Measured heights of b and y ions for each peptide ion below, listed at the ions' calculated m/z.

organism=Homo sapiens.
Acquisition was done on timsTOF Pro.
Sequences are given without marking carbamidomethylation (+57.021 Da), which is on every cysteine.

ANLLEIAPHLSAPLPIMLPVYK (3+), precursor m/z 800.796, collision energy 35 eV
<peaks>
299.1714|100 b(3)
310.1761|17 y(2)
310.1943|6 y(5)(2+)
409.2445|8 y(3)
412.2554|16 b(4)
480.2691|5 b(9)(2+)
480.7830|55 y(8)(2+)
506.2973|85 y(4)
536.8111|11 b(10)(2+)
537.3250|11 y(9)(2+)
541.2980|60 b(5)
580.3271|13 b(11)(2+)
585.8514|18 y(10)(2+)
615.8457|6 b(12)(2+)
619.3813|37 y(5)
621.3699|24 y(11)(2+)
654.3821|19 b(6)
664.3721|38 b(13)(2+)
664.8860|10 y(12)(2+)
720.9141|6 b(14)(2+)
721.4280|14 y(13)(2+)
725.4192|17 b(7)
750.4219|43 y(6)
769.4405|5 b(15)(2+)
789.9575|24 y(14)(2+)
825.9825|10 b(16)(2+)
838.4838|29 y(15)(2+)
863.5059|26 y(7)
874.0024|38 y(16)(2+)
891.5027|6 b(17)(2+)
930.5444|60 y(17)(2+)
959.5309|18 b(9)
960.5587|81 y(8)
995.0657|71 y(18)(2+)
996.5712|10 b(19)(2+)
1051.6078|52 y(19)(2+)
1073.6427|13 y(9)
1108.1498|16 y(20)(2+)
1159.6470|10 b(11)
1170.6956|13 y(10)
1230.6841|15 b(12)
1241.7327|2 y(11)
1327.7368|6 b(13)
1328.7646|10 y(12)
1440.8209|3 b(14)
1441.8488|8 y(13)
1578.9076|9 y(14)
</peaks>

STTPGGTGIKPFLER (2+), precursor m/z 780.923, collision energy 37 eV
<peaks>
290.1347|74 b(3)
417.2456|19 y(3)
602.2780|34 b(7)
659.2995|67 b(8)
661.3668|100 y(5)
772.3835|64 b(9)
789.4617|77 y(6)
902.5458|40 y(7)
959.5673|57 y(8)
1060.6150|14 y(9)
1174.6578|30 y(11)
1271.7107|94 y(12)
</peaks>

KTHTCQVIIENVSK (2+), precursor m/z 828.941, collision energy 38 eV
<peaks>
333.2133|77 y(3)
367.2088|100 b(3)
576.2988|27 y(5)
689.3828|37 y(6)
855.4141|25 b(7)
1029.5939|31 y(9)
1290.6722|29 y(11)
</peaks>

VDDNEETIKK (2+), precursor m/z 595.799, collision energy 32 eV
<peaks>
275.2078|27 y(2)
388.2918|42 y(3)
489.3395|42 y(4)
573.2151|38 b(5)
618.3821|100 y(5)
747.4247|41 y(6)
861.4677|37 y(7)
916.3894|13 b(8)
976.4946|42 y(8)
1091.5215|42 y(9)
</peaks>

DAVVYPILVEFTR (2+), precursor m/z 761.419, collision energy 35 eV
<peaks>
286.1397|100 b(3)
385.2082|64 b(4)
552.2776|47 y(4)
651.3461|30 y(5)
877.5142|53 y(7)
974.5670|60 y(8)
1137.6302|35 y(9)
1246.6718|43 b(11)
</peaks>

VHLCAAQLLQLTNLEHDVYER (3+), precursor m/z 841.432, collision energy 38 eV
<peaks>
237.1346|70 b(2)
350.2187|64 b(3)
390.6947|55 b(7)(2+)
409.6932|37 y(6)(2+)
447.2367|50 b(8)(2+)
474.2145|43 y(7)(2+)
503.7788|57 b(9)(2+)
510.2493|69 b(4)
566.2933|55 y(4)
567.8080|44 b(10)(2+)
581.2864|50 b(5)
587.7780|43 y(9)(2+)
624.3501|43 b(11)(2+)
638.3018|54 y(10)(2+)
652.3235|54 b(6)
674.8739|10 b(12)(2+)
681.3203|54 y(5)
694.8439|23 y(11)(2+)
731.8954|44 b(13)(2+)
758.8732|65 y(12)(2+)
780.3821|90 b(7)
788.4374|26 b(14)(2+)
815.4152|48 y(13)(2+)
818.3792|21 y(6)
871.9572|54 y(14)(2+)
893.4662|22 b(8)
935.9865|36 y(15)(2+)
947.4218|10 y(7)
971.5051|40 y(16)(2+)
979.0016|61 b(17)(2+)
1006.5502|40 b(9)
1007.0236|64 y(17)(2+)
1028.5359|21 b(18)(2+)
1060.5059|51 y(8)
1087.0389|100 y(18)(2+)
1110.0675|39 b(19)(2+)
1143.5809|100 y(19)(2+)
1174.5487|34 y(9)
1275.5964|23 y(10)
1388.6804|37 y(11)
1629.8231|10 y(13)
</peaks>

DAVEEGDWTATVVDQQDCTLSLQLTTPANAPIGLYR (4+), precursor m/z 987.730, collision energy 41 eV
<peaks>
508.2878|8 y(4)
536.3009|100 y(10)(2+)
544.2249|16 b(5)
601.2464|29 b(6)
693.8906|45 y(13)(2+)
716.2733|8 b(7)
718.4246|17 y(6)
789.4617|33 y(7)
902.3527|7 b(8)
903.5047|10 y(8)
974.5418|27 y(9)
1003.4003|19 b(9)
1071.5946|18 y(10)
1074.4375|14 b(10)
1166.6019|34 y(21)(2+)
1172.6422|8 y(11)
1175.4851|15 b(11)
1273.6899|53 y(12)
</peaks>

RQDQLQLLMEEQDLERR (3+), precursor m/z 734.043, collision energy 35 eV
<peaks>
400.1939|60 b(3)
408.7198|25 y(6)(2+)
441.7432|100 b(7)(2+)
498.2853|58 b(8)(2+)
563.8055|34 b(9)(2+)
573.3467|25 y(4)
641.3365|39 b(5)
769.3951|73 b(6)
816.4323|28 y(6)
882.4792|48 b(7)
995.5632|39 b(8)
1013.5048|24 b(16)(2+)
1074.5175|35 y(8)
1205.5579|12 y(9)
</peaks>

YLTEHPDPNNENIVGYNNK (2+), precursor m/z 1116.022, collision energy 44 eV
<peaks>
375.1987|81 y(3)
378.2024|38 b(3)
538.2620|22 y(4)
595.2834|69 y(5)
644.3038|100 b(5)
694.3519|57 y(6)
856.3835|64 b(7)
1375.6600|46 y(12)
1587.7397|65 y(14)
</peaks>

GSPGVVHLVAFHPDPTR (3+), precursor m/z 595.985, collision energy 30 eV
<peaks>
293.1532|32 y(5)(2+)
299.1350|13 b(4)
361.6826|25 y(6)(2+)
373.2194|100 y(3)
374.2110|17 b(8)(2+)
488.2463|11 y(4)
497.2718|4 b(6)
520.2696|34 y(9)(2+)
576.8116|10 y(10)(2+)
585.2991|34 y(5)
634.3307|8 b(7)
645.3411|4 y(11)(2+)
649.8538|4 b(13)(2+)
694.8753|20 y(12)(2+)
722.3580|12 y(6)
744.4095|8 y(13)(2+)
747.4148|21 b(8)
772.9202|24 y(14)(2+)
821.4467|16 y(15)(2+)
846.4832|4 b(9)
869.4265|21 y(7)
940.4636|20 y(8)
1039.5320|4 y(9)
1064.5887|11 b(11)
1152.6160|11 y(10)
1289.6749|10 y(11)
</peaks>

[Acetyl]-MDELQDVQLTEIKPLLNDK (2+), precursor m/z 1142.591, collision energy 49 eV
<peaks>
289.0853|40 b(2)
418.1279|40 b(3)
489.2667|26 y(4)
531.2119|100 b(4)
659.2705|41 b(5)
699.4036|43 y(6)
774.2974|77 b(6)
827.4985|10 y(7)
873.3658|46 b(7)
940.5826|11 y(8)
1069.6252|11 y(9)
1114.5085|11 b(9)
1283.7570|41 y(11)
1457.6829|21 b(12)
</peaks>

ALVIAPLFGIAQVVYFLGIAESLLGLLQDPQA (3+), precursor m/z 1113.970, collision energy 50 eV
<peaks>
284.1969|57 b(3)
315.1663|100 y(3)
397.2809|37 b(4)
430.1932|32 y(4)
558.2518|32 y(5)
565.3708|63 b(6)
671.3359|56 y(6)
678.4549|32 b(7)
841.4414|65 y(8)
882.5447|65 b(9)
954.5255|15 y(9)
1066.6659|31 b(11)
1067.6095|79 y(10)
1702.9930|16 b(16)
</peaks>